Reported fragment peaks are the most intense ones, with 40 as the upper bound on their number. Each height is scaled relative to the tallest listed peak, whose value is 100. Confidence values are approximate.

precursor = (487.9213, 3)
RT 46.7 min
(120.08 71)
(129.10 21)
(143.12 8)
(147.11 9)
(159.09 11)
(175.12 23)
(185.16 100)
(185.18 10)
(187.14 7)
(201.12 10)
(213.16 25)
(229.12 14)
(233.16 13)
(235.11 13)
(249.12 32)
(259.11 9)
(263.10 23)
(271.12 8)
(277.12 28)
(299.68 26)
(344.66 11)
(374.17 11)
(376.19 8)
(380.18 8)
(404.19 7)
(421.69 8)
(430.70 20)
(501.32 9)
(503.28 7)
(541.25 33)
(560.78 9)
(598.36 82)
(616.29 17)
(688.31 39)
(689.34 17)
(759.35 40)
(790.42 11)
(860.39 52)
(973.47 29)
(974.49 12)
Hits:
* LVEFLTAFHNDR, probability 99%
Mods: none | Formula: C67H100N18O19 | Calculated monoisotopic mass: 1460.7412 Da | Precursor mass error: +0.6 ppm | From protein: MO25-like protein 2 (mop-25.2, O18211) | Residues whose order the peaks leave open: L1-V2, N10-D11
Labelled peaks: 120.08 -> imm(F), 175.12 -> y1, 185.16 -> a2, 201.12 -> int VE-CO, 213.16 -> b2, 229.12 -> int VE, 249.12 -> int EF-CO, 259.11 -> int EF-H2O, 271.12 -> y4 2+, 277.12 -> int EF, 344.66 -> y5 2+, 376.19 -> int VEF, 380.18 -> y6 2+, 404.19 -> y3, 421.69 -> y7-H2O 2+, 430.70 -> y7 2+, 541.25 -> y4, 560.78 -> y9 2+, 616.29 -> y10-H2O 2+, 688.31 -> y5, 759.35 -> y6, 860.39 -> y7, 973.47 -> y8

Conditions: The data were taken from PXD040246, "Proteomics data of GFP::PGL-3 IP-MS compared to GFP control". Taxonomy: Caenorhabditis elegans. Experimental condition: material: embryos; treatment: heat stress (26 °C); extract: GFP-Trap immunoprecipitation. The proteins had been digested by trypsin. The measurements used Orbitrap Exploris 480 as the mass spectrometer and HCD for fragmentation.